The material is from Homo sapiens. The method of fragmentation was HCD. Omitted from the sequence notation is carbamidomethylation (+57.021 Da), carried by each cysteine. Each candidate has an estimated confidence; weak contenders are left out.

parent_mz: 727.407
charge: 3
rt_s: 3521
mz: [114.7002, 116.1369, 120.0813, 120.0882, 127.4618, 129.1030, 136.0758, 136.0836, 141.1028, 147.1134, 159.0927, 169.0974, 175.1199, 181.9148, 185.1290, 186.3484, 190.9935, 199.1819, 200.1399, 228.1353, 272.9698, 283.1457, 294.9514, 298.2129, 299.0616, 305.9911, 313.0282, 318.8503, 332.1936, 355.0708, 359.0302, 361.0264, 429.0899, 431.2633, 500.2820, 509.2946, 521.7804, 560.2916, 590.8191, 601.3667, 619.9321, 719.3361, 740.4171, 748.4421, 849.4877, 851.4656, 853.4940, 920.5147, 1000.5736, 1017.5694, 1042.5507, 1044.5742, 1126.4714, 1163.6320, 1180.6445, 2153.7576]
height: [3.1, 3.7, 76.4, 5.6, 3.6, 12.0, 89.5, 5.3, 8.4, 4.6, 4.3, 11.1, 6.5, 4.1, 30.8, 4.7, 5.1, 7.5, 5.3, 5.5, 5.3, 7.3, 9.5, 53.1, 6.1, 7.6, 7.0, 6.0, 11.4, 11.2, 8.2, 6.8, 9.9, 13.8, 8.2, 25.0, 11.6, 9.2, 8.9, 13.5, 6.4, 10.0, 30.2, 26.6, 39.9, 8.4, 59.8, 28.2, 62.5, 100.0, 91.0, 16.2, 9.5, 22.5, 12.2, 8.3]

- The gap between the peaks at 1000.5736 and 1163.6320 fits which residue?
  Subtraction gives 163.0584, which matches the residue mass of tyrosine (Y) (163.0633).

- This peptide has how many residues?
  Length: 20 residues.

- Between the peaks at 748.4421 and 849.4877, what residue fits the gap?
  Delta = 101.0456; match: threonine (T) (residue mass 101.0477).

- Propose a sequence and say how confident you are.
  1. KLQAPMALFYPATFGIVGQK, 99%

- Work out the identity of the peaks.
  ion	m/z
Imm-F	120.0813
y1-H2O	129.1030
Imm-Y	136.0758
AP-CO internal	141.1028
y1	147.1134
AP internal	169.0974
AL internal	185.1290
y3	332.1936
y4	431.2633
y10-H2O++	500.2820
y10++	509.2946
PMALF internal	560.2916
y11++	590.8191
y6	601.3667
b7	740.4171
y7	748.4421
y8	849.4877
b8	853.4940
y9	920.5147
b9	1000.5736
y10	1017.5694
b10	1163.6320
y11	1180.6445

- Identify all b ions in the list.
  b7, b8, b9 and b10.

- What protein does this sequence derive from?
  Actin-related protein 8 (ACTR8, Q9H981), residues 385 to 404.